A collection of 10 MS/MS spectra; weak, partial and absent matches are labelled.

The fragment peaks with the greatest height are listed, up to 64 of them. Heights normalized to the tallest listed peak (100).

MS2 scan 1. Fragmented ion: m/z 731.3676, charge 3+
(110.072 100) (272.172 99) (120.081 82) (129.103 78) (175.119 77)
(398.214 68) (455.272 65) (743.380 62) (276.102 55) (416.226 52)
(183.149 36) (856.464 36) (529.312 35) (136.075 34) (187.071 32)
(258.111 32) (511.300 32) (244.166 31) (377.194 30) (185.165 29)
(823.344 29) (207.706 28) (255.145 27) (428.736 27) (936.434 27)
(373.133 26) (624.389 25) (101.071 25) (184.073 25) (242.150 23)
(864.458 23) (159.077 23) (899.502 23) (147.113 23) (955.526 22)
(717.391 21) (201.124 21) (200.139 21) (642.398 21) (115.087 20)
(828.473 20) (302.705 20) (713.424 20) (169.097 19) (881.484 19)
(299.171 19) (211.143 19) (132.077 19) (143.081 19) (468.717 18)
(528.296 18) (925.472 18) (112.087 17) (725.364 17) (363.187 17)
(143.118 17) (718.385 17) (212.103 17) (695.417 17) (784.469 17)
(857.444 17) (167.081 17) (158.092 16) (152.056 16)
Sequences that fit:
1. RVNSAT(+79.97)NIVDAADAAILGSPR picked at isotope +1 (65%)
2. RVNS(+79.97)ATNIVDAADAAILGSPR picked at isotope +1 (20%)
3. RVNSATNIVDAADAAILGS(+79.97)PR picked at isotope +1 (10%)
From protein: Ubiquitin-like protease family profile domain-containing protein (NCU01366, V5IP91)
Marked peaks (top candidate): 112.087 -> immonium R-NH3, 120.081 -> b2-NH3(2+), 158.092 -> y1-NH3, 175.119 -> y1, 255.145 -> y2-NH3, 258.111 -> int. DAA, 272.172 -> y2, 363.187 -> b7-H3PO4(2+), 373.133 -> int. DAAD, 398.214 -> y4-H2O, 416.226 -> y4, 468.717 -> b8(2+), 511.300 -> y5-H2O, 528.296 -> b5, 529.312 -> y5, 624.389 -> y6-H2O, 642.398 -> y6, 695.417 -> y7-H2O, 713.424 -> y7, 725.364 -> parent-NH3(3+), 784.469 -> y8, 823.344 -> b7, 881.484 -> y9-H2O, 899.502 -> y9, 936.434 -> b8

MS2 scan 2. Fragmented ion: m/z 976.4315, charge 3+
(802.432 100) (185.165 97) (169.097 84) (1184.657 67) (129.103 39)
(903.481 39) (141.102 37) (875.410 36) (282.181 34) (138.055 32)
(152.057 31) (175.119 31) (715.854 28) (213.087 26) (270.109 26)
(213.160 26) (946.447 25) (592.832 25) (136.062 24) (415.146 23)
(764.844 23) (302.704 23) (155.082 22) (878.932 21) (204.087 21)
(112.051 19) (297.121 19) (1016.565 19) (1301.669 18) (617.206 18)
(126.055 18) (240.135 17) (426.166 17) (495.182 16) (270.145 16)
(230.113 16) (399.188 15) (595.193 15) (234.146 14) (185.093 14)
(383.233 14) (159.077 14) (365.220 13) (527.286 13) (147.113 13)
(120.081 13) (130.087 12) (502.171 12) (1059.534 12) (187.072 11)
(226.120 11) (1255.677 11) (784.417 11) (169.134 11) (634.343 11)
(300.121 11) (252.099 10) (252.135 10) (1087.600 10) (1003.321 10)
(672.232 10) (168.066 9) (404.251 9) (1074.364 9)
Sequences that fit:
1. LVPDSDS(+79.97)DSDSDADATAPALTPATEKEK picked at isotope +1 (20%)
2. LVPDS(+79.97)DSDSDSDADATAPALTPATEKEK picked at isotope +1 (20%)
3. LVPDSDSDS(+79.97)DSDADATAPALTPATEKEK picked at isotope +1 (15%)
4. LVPDSDSDSDS(+79.97)DADATAPALTPATEKEK picked at isotope +1 (15%)
Marked peaks (top candidate): 129.103 -> y1-H2O, 130.087 -> y1-NH3, 147.113 -> y1, 185.165 -> a2, 213.160 -> b2, 240.135 -> int. APA, 252.135 -> int. TAP-H2O, 270.145 -> int. TAP, 282.181 -> int. PAL, 300.121 -> int. PDS, 399.188 -> int. VPDS, 404.251 -> y3, 415.146 -> int. PDSD, 527.286 -> int. PATEK, 592.832 -> y11(2+), 634.343 -> y5, 784.417 -> y7-H2O, 802.432 -> y7, 903.481 -> y8, 1016.565 -> y9, 1087.600 -> y10, 1184.657 -> y11

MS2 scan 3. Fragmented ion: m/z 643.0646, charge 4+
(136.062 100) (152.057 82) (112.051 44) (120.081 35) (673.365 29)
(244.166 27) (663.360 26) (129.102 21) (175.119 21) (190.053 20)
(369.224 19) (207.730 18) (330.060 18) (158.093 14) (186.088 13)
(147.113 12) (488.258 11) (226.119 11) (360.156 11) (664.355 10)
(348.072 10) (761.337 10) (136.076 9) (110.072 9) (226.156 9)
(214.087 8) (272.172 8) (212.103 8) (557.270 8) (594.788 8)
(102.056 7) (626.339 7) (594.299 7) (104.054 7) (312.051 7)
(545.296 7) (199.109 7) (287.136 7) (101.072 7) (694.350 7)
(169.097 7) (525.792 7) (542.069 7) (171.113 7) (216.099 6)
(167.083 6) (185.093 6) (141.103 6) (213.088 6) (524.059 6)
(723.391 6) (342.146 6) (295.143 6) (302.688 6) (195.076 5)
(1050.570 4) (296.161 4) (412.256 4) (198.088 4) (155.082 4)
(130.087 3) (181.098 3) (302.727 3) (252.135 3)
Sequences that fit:
1. NATSS(+79.97)PQVTNAAPPTPNQGNKPAPK picked at isotope +2 (65%)
2. NATS(+79.97)SPQVTNAAPPTPNQGNKPAPK picked at isotope +2 (15%)
3. NATSSPQVT(+79.97)NAAPPTPNQGNKPAPK picked at isotope +2 (5%)
From protein: SOM1 protein (NCU05791, V5IKI4)
Marked peaks (top candidate): 101.072 -> immonium Q, 129.102 -> y1-H2O, 130.087 -> y1-NH3, 147.113 -> y1, 158.093 -> a2, 186.088 -> b2, 226.156 -> y2-H2O, 244.166 -> y2, 287.136 -> b3, 412.256 -> y4, 525.792 -> y10(2+), 664.355 -> y13-H2O(2+), 673.365 -> y13(2+), 1050.570 -> y10

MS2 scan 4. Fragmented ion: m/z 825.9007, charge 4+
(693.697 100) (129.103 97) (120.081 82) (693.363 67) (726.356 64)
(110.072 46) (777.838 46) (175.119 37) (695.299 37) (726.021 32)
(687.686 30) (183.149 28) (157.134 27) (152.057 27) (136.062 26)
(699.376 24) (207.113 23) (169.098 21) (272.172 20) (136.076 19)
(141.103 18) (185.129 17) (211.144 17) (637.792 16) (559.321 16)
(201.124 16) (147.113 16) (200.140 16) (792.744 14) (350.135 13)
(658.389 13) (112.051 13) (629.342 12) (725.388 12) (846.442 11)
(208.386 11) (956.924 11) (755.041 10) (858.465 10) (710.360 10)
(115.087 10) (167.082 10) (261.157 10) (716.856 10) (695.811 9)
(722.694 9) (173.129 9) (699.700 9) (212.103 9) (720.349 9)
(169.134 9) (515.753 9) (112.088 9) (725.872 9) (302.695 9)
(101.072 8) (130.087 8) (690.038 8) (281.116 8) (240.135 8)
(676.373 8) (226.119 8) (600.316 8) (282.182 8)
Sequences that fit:
1. ALAS(+79.97)PTSSRPSPSDFMHHTASPNLAVSSPLR picked at isotope +2 (20%)
2. ALASPTSSRPS(+79.97)PSDFMHHTASPNLAVSSPLR picked at isotope +2 (10%)
Marked peaks (top candidate): 110.072 -> immonium H, 112.088 -> immonium R-NH3, 120.081 -> immonium F, 157.134 -> a2, 175.119 -> y1, 185.129 -> b2, 559.321 -> y5, 658.389 -> y6, 725.388 -> y14(2+)

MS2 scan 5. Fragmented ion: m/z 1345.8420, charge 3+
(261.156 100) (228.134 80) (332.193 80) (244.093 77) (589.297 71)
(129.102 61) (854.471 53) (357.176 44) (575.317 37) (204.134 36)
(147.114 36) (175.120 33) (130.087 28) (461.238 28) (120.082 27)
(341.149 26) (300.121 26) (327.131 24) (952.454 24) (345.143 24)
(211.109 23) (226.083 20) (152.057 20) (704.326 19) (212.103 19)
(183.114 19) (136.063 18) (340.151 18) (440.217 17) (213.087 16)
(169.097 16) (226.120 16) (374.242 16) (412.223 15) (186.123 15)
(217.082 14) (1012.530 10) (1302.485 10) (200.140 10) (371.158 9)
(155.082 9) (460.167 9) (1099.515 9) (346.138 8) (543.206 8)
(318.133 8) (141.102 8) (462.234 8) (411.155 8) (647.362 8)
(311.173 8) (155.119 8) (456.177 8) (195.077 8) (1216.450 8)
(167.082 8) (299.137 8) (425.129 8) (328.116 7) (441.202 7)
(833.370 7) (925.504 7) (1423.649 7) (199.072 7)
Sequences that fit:
1. INETDTFGPNEDGDC(+57.02)GFEFDEDRDS(+79.97)EEEDGAEAGGK picked at isotope +2 (65%)
2. INETDT(+79.97)FGPNEDGDC(+57.02)GFEFDEDRDSEEEDGAEAGGK picked at isotope +2 (20%)
From protein: Eukaryotic translation initiation factor 1A (NCU07437, Q7SF16)
Marked peaks (top candidate): 120.082 -> immonium F, 129.102 -> y1-H2O, 130.087 -> y1-NH3, 147.114 -> y1, 155.082 -> int. GP, 186.123 -> y2-H2O, 199.072 -> int. TD-H2O, 200.140 -> a2, 204.134 -> y2, 211.109 -> b2-NH3, 212.103 -> int. PN, 217.082 -> int. TD, 226.083 -> int. NE-H2O, 228.134 -> b2, 244.093 -> int. NE, 261.156 -> y3, 300.121 -> int. TDT-H2O, 318.133 -> int. TDT, 327.131 -> int. NET-H2O, 332.193 -> y4, 340.151 -> b3-NH3, 341.149 -> int. PNE, 345.143 -> int. NET, 357.176 -> b3, 440.217 -> b4-H2O, 441.202 -> b4-NH3, 456.177 -> int. PNED, 460.167 -> int. NETD, 461.238 -> y5, 589.297 -> y7, 704.326 -> y8, 833.370 -> y9

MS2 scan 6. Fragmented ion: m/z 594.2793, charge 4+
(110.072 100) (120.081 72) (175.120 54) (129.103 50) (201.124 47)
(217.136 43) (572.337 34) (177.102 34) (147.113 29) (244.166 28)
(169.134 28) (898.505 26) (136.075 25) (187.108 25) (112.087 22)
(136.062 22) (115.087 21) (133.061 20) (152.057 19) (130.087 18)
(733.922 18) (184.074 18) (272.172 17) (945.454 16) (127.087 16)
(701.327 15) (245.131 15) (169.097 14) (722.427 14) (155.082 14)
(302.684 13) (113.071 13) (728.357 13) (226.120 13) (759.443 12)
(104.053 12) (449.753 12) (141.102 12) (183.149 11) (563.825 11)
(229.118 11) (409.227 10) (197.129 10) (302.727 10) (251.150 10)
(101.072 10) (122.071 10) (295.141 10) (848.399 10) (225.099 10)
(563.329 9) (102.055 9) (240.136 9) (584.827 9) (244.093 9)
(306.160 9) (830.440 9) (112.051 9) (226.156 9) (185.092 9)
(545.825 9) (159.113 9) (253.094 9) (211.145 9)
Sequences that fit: no reliable match

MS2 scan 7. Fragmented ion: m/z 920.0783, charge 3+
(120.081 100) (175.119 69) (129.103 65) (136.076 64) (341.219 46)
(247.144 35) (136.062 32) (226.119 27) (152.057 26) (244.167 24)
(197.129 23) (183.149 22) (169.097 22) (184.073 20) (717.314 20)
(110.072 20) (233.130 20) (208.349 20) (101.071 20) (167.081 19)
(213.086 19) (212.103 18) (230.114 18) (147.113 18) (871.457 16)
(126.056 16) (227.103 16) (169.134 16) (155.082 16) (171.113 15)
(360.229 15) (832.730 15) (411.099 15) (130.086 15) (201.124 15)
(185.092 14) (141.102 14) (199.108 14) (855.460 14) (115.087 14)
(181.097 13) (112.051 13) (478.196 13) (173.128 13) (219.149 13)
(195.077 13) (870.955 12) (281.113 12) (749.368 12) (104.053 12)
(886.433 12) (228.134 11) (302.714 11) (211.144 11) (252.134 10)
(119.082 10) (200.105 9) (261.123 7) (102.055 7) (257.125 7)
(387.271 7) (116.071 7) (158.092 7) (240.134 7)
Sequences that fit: unidentified

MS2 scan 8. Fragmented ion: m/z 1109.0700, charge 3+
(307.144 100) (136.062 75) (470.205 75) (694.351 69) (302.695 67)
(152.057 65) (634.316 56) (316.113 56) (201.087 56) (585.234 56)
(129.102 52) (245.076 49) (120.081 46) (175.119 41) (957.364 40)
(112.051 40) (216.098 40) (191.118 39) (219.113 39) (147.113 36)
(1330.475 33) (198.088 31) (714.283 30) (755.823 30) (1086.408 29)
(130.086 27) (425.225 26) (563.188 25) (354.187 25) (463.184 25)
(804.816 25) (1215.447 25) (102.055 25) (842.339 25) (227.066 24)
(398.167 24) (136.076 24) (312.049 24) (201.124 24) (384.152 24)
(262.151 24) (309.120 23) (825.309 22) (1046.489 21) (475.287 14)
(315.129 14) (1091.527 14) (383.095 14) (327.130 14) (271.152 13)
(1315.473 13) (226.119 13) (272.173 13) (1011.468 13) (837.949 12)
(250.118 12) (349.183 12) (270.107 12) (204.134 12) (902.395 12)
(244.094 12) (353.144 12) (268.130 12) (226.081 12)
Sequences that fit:
1. TNS(+79.97)PTSSSSAAEDIAENT(+79.97)ADEEDQEDYC(+57.02)K picked at isotope +1 (65%)
2. TNS(+79.97)PTSSSS(+79.97)AAEDIAENTADEEDQEDYC(+57.02)K picked at isotope +1 (5%)
Marked peaks (top candidate): 102.055 -> immonium E, 129.102 -> y1-H2O, 130.086 -> y1-NH3, 136.076 -> immonium Y, 147.113 -> y1, 198.088 -> b2-H2O, 216.098 -> b2, 307.144 -> y2, 315.129 -> int. AEN, 316.113 -> int. AED, 383.095 -> b3, 470.205 -> y3, 563.188 -> b5-H2O, 585.234 -> y4, 714.283 -> y5, 825.309 -> y6-NH3, 842.339 -> y6, 902.395 -> b10-H3PO4, 957.364 -> y7, 1086.408 -> y8, 1215.447 -> y9, 1315.473 -> b13, 1330.475 -> y10

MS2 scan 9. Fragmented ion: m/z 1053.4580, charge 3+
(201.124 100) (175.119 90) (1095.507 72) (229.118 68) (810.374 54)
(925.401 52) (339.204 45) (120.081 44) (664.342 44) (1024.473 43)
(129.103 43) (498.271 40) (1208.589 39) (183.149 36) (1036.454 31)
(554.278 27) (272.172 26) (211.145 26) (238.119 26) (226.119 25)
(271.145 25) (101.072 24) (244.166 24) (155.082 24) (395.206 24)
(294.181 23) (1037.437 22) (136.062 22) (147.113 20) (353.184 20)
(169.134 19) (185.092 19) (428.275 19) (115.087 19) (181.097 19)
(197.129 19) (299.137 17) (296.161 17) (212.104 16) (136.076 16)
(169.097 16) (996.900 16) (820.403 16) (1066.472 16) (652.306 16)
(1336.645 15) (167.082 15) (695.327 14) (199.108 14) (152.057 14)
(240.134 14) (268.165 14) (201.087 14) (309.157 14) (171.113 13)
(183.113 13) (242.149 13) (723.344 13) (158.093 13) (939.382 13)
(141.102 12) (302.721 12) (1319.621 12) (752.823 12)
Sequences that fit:
1. QNS(+79.97)TATKEPS(+79.97)VAGT(+79.97)PLQIAVDSAQEYGR (25%)
2. QNST(+79.97)ATKEPS(+79.97)VAGT(+79.97)PLQIAVDSAQEYGR (15%)
3. QNS(+79.97)TAT(+79.97)KEPSVAGT(+79.97)PLQIAVDSAQEYGR (10%)
4. QNS(+79.97)T(+79.97)ATKEPSVAGT(+79.97)PLQIAVDSAQEYGR (10%)
Marked peaks (top candidate): 101.072 -> a1, 136.076 -> immonium Y, 158.093 -> y1-NH3, 175.119 -> y1, 339.204 -> int. PLQ, 395.206 -> y3, 652.306 -> y5, 723.344 -> y6, 810.374 -> y7, 925.401 -> y8, 1024.473 -> y9, 1037.437 -> b9, 1095.507 -> y10, 1208.589 -> y11, 1319.621 -> y12-NH3, 1336.645 -> y12

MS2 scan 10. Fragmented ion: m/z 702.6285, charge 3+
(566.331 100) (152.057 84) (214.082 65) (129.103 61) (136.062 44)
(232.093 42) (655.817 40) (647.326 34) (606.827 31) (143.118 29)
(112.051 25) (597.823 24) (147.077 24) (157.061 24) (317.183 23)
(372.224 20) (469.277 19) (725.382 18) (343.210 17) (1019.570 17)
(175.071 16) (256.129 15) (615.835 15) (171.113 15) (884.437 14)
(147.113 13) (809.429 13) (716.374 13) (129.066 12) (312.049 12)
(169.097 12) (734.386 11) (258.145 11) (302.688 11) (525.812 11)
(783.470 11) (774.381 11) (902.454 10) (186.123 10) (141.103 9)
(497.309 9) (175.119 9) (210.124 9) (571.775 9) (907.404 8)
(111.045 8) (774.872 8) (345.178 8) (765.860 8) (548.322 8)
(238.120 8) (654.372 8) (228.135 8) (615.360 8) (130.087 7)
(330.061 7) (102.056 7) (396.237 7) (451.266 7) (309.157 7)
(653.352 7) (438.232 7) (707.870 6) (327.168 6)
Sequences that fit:
1. SSGLSS(+79.97)VPASRPS(+79.97)S(+79.97)PPPGAK (35%)
2. SSGLSS(+79.97)VPAS(+79.97)RPSS(+79.97)PPPGAK (20%)
3. SSGLSS(+79.97)VPAS(+79.97)RPS(+79.97)SPPPGAK (20%)
4. SSGLS(+79.97)SVPASRPS(+79.97)S(+79.97)PPPGAK (5%)
Marked peaks (top candidate): 129.103 -> y1-H2O, 130.087 -> y1-NH3, 147.077 -> a2, 147.113 -> y1, 157.061 -> b2-H2O, 175.071 -> b2, 214.082 -> b3-H2O, 232.093 -> b3, 238.120 -> int. PAS-H2O, 256.129 -> int. PAS, 258.145 -> y3-NH3, 317.183 -> a4, 327.168 -> b4-H2O, 345.178 -> b4, 372.224 -> y4, 469.277 -> y5, 566.331 -> y6, 571.775 -> y11-H3PO4(2+), 655.817 -> y13-H3PO4(2+)

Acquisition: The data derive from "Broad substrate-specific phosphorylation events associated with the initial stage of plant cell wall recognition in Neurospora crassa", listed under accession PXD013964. The sample was sourced from Neurospora crassa. The sample was digested using trypsin. The mass spectrometer was Q Exactive.